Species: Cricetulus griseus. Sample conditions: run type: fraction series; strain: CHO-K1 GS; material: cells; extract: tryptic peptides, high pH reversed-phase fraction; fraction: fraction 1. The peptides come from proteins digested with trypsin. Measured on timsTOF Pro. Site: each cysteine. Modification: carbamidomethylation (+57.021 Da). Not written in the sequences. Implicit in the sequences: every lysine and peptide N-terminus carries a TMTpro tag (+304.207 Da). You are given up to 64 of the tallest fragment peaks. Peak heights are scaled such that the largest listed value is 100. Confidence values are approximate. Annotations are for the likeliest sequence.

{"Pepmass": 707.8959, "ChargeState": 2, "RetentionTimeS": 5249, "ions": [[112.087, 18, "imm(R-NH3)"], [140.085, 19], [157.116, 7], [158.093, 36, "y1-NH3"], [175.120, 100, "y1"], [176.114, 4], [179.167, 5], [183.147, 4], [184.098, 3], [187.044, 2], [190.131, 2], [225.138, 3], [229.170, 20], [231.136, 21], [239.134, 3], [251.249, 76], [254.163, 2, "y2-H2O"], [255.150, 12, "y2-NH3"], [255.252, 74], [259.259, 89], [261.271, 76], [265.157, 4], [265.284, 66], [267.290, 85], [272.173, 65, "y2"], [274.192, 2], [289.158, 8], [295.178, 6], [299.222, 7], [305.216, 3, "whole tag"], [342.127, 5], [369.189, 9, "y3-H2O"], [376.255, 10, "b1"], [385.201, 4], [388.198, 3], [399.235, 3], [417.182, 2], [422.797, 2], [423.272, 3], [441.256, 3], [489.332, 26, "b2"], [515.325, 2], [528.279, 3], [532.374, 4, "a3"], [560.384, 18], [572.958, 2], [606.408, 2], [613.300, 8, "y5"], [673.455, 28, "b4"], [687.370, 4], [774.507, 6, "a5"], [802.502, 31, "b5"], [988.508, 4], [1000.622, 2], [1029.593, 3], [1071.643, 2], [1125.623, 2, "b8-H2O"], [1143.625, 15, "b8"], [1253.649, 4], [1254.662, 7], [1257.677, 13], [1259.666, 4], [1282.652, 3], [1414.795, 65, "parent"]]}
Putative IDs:
#1 AIALEPEDPR: 0.99
Modifications: only the fixed ones
Theoretical neutral mass: 1413.7788 Da
Matched intensity: 39%
Bonds covered: 6 of 9
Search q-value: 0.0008
Protein's organism: Cricetulus griseus
Order not shown by the fragments: A3-L4, P6-D8